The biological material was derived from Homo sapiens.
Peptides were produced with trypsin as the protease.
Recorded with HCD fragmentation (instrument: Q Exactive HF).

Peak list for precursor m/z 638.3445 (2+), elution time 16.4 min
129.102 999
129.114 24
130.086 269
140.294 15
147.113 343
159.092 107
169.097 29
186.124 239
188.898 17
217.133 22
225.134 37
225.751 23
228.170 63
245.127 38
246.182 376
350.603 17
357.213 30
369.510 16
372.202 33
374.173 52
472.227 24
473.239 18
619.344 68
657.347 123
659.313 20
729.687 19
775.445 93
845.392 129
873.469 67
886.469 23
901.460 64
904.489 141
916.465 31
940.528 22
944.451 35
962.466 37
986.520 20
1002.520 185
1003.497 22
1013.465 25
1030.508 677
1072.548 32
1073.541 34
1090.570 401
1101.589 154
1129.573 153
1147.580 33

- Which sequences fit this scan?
  1. GKWERPFEVK | very strong

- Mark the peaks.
  129.102  y1-H2O
129.114  imm. R
130.086  y1-NH3
147.113  y1
159.092  imm. W
169.097  b2-NH3
186.124  b2
217.133  int(PF-CO)
228.170  y2-H2O
245.127  int(PF)
246.182  y2
357.213  y3-H2O
372.202  b3
374.173  int(PFE)
472.227  int(WER)
473.239  int(PFEV)
619.344  y5
657.347  b5
775.445  y6
873.469  a7
886.469  y7-H2O
901.460  b7
904.489  y7
1002.520  a8
1030.508  b8
1072.548  y8-H2O
1073.541  y8-NH3
1090.570  y8
1101.589  a9
1129.573  b9